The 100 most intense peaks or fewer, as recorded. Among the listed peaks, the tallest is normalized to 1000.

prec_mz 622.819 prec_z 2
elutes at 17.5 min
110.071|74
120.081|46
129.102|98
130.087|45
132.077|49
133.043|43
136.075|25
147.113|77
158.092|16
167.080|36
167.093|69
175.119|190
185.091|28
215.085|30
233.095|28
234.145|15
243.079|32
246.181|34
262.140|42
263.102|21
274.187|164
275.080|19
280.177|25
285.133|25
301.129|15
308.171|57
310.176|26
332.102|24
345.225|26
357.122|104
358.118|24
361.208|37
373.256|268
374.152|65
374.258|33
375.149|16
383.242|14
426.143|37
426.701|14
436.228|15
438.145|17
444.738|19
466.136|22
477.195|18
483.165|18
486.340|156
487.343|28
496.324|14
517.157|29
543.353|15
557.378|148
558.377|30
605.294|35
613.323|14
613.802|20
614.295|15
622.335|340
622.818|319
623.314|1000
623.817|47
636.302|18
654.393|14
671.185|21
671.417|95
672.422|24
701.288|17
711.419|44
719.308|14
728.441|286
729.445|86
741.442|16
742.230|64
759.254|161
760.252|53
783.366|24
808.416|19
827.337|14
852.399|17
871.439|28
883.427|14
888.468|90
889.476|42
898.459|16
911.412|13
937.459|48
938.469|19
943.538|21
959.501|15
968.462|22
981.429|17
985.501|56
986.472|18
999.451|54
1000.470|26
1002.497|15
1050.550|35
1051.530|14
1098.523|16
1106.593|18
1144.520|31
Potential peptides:
1. H(+57.02)LEAAGFSEVK, probability 0.75
2. (+57.02)-HLEAAGFSEVK, probability 0.15
Fragment assignments (best match): 110.071 (H immonium); 120.081 (F immonium); 129.102 (y1-H2O); 130.087 (y1-NH3); 147.113 (y1); 167.093 (a1); 246.181 (y2); 280.177 (a2); 308.171 (b2); 426.701 (b8-H2O^2); 613.802 (prec-H2O^2); 614.295 (prec-NH3^2); 622.818 (prec^2); 636.302 (b6); 783.366 (b7); 808.416 (y8); 852.399 (b8-H2O); 937.459 (y9); 938.469 (y9 M+1); 981.429 (b9-H2O); 999.451 (b9); 1050.550 (y10); 1098.523 (b10)

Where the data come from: The sample material stems from Scophthalmus maximus. Experimental condition: material: liver lipid droplets; time: 48 hours post-injection; treatment: PBS injection (control). Digested with trypsin. The measurements used Q Exactive HF as the mass spectrometer and HCD for fragmentation.